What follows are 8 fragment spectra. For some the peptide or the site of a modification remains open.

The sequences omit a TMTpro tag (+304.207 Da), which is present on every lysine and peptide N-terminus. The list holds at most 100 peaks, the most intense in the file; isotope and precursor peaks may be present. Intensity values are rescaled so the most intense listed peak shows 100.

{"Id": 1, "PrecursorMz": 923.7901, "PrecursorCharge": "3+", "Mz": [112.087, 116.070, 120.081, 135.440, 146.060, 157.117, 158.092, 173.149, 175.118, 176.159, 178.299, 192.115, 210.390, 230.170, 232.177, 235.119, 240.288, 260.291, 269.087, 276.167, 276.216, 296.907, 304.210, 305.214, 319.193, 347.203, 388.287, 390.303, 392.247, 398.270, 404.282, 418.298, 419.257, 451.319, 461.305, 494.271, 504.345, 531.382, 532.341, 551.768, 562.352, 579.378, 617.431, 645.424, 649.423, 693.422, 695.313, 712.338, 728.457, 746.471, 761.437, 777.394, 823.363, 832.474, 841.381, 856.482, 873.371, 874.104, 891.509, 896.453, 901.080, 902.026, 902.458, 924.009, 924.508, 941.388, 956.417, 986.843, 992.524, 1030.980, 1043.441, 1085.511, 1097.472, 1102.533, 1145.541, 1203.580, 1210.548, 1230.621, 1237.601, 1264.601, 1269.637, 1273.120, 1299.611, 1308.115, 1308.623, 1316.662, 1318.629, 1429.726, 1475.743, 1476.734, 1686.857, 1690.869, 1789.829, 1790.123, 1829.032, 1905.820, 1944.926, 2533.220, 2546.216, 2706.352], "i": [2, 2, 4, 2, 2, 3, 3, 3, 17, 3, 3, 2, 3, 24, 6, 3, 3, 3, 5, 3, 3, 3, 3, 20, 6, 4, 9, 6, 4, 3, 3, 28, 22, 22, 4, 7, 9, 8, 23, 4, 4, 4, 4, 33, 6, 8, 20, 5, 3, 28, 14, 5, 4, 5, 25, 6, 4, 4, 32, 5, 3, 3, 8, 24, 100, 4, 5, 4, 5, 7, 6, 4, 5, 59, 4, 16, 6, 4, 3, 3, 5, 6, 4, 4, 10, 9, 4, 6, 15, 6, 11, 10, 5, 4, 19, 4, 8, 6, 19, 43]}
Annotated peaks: 175.118 y1, 276.167 y2, 347.203 y3, 494.271 y4, 712.338 y5, 841.381 y6, 956.417 y7, 1043.441 y8, 1475.743 y9, 418.298 b1, 531.382 b2, 761.437 b4, 832.474 b5, 158.092 y1-17, 695.313 y5-17, 823.363 y6-18, 1944.926 y14-64, 1230.621 b9-64, 1203.580 b15-17^2+, 390.303 a1, 902.458 parent-64^3+, 112.087 Imm-R-17, 120.081 Imm-F, 305.214 tag ion, 1476.734 y9 13C
Candidates, best first: {"LLDDAM[Oxidation]EADKSDEW[Dioxidation]FATR": "high"}
Share of listed intensity explained: 25%; Organism: Mus musculus

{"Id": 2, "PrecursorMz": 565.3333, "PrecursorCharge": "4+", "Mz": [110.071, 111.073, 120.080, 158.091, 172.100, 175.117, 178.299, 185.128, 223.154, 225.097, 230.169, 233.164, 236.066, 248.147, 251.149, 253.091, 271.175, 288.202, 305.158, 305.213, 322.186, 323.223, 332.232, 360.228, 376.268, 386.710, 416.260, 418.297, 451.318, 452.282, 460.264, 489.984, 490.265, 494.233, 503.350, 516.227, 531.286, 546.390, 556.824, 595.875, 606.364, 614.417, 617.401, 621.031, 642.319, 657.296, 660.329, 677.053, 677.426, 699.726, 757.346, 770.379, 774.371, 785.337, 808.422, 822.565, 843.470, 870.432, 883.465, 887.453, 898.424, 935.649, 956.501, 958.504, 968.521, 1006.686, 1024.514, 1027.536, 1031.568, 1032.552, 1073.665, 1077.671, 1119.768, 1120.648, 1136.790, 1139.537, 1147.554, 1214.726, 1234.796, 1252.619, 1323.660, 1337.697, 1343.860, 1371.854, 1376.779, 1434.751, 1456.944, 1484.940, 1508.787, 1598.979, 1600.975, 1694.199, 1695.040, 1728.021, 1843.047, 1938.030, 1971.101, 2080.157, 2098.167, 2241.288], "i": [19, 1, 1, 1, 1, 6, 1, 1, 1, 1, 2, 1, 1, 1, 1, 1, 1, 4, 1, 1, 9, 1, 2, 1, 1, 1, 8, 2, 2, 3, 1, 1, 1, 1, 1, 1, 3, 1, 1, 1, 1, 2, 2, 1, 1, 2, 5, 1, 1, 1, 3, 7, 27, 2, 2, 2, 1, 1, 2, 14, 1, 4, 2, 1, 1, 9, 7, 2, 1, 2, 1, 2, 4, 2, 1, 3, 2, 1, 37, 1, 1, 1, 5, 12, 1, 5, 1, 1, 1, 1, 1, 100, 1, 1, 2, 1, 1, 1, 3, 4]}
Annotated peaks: none made
Candidates, best first: not identified

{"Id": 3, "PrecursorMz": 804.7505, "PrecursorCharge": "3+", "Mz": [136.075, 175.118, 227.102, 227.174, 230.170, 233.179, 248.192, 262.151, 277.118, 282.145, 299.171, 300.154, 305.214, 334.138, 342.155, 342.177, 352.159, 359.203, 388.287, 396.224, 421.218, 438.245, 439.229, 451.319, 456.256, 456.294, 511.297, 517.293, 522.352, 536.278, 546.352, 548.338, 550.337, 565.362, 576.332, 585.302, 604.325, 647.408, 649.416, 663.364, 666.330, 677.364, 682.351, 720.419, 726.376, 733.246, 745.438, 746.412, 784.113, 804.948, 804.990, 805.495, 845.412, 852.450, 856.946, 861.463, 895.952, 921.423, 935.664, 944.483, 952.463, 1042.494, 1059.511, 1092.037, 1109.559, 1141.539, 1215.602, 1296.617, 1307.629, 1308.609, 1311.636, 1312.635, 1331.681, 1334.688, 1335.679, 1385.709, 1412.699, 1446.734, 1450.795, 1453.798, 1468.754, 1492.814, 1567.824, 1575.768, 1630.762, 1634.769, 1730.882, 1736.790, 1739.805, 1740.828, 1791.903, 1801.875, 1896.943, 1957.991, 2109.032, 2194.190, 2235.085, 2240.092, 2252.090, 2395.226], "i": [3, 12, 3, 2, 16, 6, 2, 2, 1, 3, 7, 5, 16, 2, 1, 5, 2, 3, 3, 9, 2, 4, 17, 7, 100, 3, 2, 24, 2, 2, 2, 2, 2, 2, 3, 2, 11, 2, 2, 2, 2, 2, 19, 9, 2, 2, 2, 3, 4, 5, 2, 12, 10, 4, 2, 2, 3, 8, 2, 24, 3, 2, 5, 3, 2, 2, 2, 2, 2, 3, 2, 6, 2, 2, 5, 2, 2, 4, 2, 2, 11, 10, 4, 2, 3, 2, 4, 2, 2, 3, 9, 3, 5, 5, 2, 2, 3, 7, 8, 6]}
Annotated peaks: 175.118 y1, 262.151 y2, 359.203 y3, 456.256 y4, 585.302 y5, 682.351 y6, 845.412 y7, 944.483 y8, 1059.511 y9, 746.412 y10^2+, 517.293 b2, 604.325 b3, 921.423 b5, 677.364 b6^2+, 1468.754 b7, 1567.824 b8, 1730.882 b9, 342.177 y3-17, 438.245 y4-18, 439.229 y4-17, 895.952 y12-18^2+, 856.946 b9-18^2+, 576.332 a3, 227.102 int PE, 282.145 int PPS, 548.338 int DK, 647.408 int KDV, 663.364 int DKD, 136.075 Imm-Y, 305.214 tag ion
Candidates, best first: {"PDSW[Oxidation]DKDVYPEPPSR": "moderate"}

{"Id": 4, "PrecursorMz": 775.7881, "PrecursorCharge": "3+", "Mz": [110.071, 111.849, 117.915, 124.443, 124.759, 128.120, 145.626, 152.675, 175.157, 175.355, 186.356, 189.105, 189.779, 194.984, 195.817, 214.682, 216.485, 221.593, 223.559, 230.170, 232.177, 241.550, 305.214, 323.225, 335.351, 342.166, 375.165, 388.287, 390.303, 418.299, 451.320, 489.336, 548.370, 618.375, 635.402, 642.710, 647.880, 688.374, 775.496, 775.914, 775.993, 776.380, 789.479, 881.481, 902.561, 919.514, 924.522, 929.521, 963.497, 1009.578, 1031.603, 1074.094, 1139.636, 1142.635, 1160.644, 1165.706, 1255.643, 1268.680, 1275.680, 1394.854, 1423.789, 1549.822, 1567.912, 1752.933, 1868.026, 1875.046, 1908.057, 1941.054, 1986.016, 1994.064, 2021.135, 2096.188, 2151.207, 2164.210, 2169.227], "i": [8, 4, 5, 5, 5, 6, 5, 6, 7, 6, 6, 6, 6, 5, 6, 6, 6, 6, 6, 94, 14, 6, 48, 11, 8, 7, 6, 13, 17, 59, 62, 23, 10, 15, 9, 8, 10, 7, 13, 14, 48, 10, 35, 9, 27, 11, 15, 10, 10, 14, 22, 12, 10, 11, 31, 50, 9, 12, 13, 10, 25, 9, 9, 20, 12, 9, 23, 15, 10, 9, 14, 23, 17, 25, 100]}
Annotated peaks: 451.320 y1, 789.479 y4, 902.561 y5, 1031.603 y6, 1160.644 y7, 1275.680 y8, 1908.057 y11, 418.299 b1, 489.336 b2, 618.375 b3, 1165.706 b5, 647.880 b6^2+, 1423.789 b7, 881.481 b10^2+, 1875.046 b11, 1142.635 y7-18, 390.303 a1, 305.214 tag ion
Candidates, best first: {"IAEKDEEID[Dehydrated]QLK": "high"}
Share of listed intensity explained: 39%

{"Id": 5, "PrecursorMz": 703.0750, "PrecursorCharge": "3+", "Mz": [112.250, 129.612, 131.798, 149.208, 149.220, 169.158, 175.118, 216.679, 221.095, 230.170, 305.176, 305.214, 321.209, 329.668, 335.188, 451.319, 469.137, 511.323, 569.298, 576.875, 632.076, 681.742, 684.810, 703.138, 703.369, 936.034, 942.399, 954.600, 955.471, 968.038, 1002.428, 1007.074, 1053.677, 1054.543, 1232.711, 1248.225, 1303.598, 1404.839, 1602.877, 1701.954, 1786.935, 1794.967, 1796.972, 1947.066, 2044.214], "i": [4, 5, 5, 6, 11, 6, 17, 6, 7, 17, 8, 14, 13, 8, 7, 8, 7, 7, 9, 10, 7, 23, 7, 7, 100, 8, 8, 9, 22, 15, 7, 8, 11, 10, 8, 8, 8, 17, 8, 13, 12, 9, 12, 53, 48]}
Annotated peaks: 175.118 y1, 954.600 y5, 1053.677 y6, 576.875 y7^2+, 1602.877 y11, 1701.954 y12, 955.471 b6, 1054.543 b7, 305.214 tag ion
Candidates, best first: {"TVTAM[Dioxidation]DVVYALKR": "moderate"}

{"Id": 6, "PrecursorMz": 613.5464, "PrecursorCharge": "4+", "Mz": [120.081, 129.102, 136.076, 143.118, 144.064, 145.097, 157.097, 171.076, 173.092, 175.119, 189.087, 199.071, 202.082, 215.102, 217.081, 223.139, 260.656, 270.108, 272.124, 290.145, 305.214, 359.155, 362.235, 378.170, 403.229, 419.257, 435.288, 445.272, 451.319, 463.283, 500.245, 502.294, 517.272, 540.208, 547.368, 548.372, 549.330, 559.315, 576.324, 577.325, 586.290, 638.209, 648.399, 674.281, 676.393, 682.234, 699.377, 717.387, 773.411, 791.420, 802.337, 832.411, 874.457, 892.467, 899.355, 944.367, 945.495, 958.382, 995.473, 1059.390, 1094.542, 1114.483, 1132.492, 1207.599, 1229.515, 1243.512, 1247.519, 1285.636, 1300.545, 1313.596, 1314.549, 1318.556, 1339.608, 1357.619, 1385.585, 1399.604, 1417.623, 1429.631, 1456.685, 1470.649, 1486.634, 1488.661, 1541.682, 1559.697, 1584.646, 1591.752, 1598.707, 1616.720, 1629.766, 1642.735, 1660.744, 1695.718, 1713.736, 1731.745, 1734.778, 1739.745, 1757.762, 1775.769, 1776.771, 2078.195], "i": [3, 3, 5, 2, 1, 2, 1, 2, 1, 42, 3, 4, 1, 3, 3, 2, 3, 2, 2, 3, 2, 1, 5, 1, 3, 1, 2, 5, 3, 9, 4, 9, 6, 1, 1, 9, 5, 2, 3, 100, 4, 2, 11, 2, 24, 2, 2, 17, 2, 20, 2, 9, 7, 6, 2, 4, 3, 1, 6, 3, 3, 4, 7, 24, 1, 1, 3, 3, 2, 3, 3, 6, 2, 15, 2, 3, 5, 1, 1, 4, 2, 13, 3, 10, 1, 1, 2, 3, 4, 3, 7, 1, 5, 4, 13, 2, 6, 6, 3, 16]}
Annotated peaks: 175.119 y1, 290.145 y2, 403.229 y3, 517.272 y4, 717.387 y6, 832.411 y7, 995.473 y8, 1094.542 y9, 1247.519 y10, 1318.556 y11, 1417.623 y12, 1488.661 y13, 1559.697 y14, 1660.744 y15, 1775.769 y16, 362.235 b1, 463.283 b2, 577.325 b4, 676.393 b5, 791.420 b6, 892.467 b7, 1357.619 b12, 1456.685 b13, 1734.778 b15, 500.245 y4-17, 586.290 y5-18, 699.377 y6-18, 1229.515 y10-18, 1300.545 y11-18, 1399.604 y12-18, 1470.649 y13-18, 1541.682 y14-18, 1642.735 y15-18, 1757.762 y16-18, 445.272 b2-18, 502.294 b3-18, 559.315 b4-18, 773.411 b6-18, 874.457 b7-18, 945.495 b8-18, 1339.608 b12-18, 435.288 a2, 549.330 a4, 648.399 a5, 129.102 int GV-28, 145.097 int TA-28, 157.097 int GV, 173.092 int TA, 189.087 int DT-28, 199.071 int DT-18, 202.082 int SN, 215.102 int VD, 217.081 int DT, 272.124 int GVD, 359.155 int DTAA, 136.076 Imm-Y, 305.214 tag ion, 1776.771 y16 13C
Candidates, best first: {"GTGGVDTAAVADVYDISNIDR and a calcium ion in place of two protons (+37.947 Da), position not fixed by the fragments": "high"}
Organism: Mus musculus

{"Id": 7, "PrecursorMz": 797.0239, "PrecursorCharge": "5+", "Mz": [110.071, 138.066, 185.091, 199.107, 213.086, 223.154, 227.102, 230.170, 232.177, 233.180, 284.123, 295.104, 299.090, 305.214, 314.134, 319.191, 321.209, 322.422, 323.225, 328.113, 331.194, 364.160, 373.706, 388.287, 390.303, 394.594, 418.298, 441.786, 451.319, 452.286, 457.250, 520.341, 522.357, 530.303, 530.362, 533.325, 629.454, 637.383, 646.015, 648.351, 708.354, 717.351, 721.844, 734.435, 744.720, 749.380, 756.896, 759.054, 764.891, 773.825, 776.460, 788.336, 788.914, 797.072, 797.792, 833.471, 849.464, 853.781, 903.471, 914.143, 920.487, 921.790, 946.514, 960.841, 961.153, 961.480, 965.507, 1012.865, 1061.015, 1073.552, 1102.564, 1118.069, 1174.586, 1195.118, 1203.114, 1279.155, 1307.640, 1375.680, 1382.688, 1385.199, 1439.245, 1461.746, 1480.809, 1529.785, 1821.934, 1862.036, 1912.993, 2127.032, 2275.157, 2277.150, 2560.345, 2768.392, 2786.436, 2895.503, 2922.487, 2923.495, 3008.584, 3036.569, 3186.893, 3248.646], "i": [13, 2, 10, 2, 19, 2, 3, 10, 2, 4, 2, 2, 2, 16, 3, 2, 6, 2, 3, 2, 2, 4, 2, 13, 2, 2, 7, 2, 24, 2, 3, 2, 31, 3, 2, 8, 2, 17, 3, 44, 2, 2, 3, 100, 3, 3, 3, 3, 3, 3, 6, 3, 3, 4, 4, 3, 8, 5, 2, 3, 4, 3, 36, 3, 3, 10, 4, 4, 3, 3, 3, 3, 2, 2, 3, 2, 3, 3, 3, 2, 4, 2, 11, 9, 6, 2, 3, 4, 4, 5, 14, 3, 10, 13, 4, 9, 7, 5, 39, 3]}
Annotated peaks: 451.319 y1, 522.357 y2, 637.383 y3, 319.191 y3^2+, 734.435 y4, 849.464 y5, 946.514 y6, 530.303 y7^2+, 418.298 b1, 533.325 b2, 648.351 b3, 961.480 b6, 1480.809 b8, 1821.934 b11, 2127.032 b13, 853.781 b14^3+, 2922.487 b17, 1461.746 b17^2+, 2768.392 b16-17, 390.303 a1, 185.091 int DP-28, 199.107 int PT, 213.086 int DP, 227.102 int PE, 284.123 int PDA, 314.134 int DPT, 328.113 int DDP, 364.160 int PEH, 520.341 int SK, 530.362 int KP, 833.471 int PTDSK, 110.071 Imm-H, 305.214 tag ion, 2923.495 b17 13C
Candidates, best first: {"IDDPTDSKPEDW[Trp->Kynurenin]DKPEHIPDPDAK": "high"}
Share of listed intensity explained: 59%; Organism: Mus musculus

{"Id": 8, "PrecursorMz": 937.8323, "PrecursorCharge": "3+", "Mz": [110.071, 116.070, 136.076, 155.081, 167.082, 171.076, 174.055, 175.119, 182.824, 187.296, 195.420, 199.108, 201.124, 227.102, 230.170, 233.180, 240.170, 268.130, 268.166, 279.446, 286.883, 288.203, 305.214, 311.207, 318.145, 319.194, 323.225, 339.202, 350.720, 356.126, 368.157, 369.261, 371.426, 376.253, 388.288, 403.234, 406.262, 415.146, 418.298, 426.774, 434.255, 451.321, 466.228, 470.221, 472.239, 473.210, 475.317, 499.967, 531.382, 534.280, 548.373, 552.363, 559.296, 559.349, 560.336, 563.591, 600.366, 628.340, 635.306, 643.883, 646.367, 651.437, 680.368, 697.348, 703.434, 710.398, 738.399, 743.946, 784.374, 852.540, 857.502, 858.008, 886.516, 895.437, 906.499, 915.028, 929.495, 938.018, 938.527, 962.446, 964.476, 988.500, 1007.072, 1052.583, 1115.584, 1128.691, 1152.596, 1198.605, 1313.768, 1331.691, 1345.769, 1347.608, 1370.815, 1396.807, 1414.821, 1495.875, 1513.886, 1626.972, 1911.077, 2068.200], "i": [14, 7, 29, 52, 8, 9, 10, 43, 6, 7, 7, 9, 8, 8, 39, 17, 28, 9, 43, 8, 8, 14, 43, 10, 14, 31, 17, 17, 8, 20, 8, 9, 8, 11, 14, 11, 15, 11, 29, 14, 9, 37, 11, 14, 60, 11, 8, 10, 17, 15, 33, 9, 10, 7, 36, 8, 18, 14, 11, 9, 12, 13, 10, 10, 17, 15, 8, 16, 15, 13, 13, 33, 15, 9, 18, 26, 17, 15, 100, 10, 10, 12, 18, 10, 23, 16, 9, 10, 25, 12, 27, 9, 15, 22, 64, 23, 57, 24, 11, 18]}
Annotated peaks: 472.239 y5, 635.306 y6, 369.261 b1^2+, 852.540 b2, 426.774 b2^2+, 1128.691 b4, 600.366 b5^2+, 1313.768 b6, 1414.821 b7, 1513.886 b8, 1626.972 b9, 857.502 b10^2+, 1396.807 b7-18, 1495.875 b8-18, 1911.077 b13-18, 268.166 int PGI, 318.145 int YPG, 339.202 int PGIA, 136.076 Imm-Y, 305.214 tag ion
Candidates, best first: {"KDLYANTVLSGGTTM[Oxidation]YPGIAD": "low", "KDLYANTVLSGGTTM[Oxidation]YPGLAD": "low"}
Leucine and isoleucine cannot be told apart here.

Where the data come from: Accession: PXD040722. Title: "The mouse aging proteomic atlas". Sampled organism(s): Mus musculus. The protease used was trypsin. Data acquired on Orbitrap Fusion Lumos.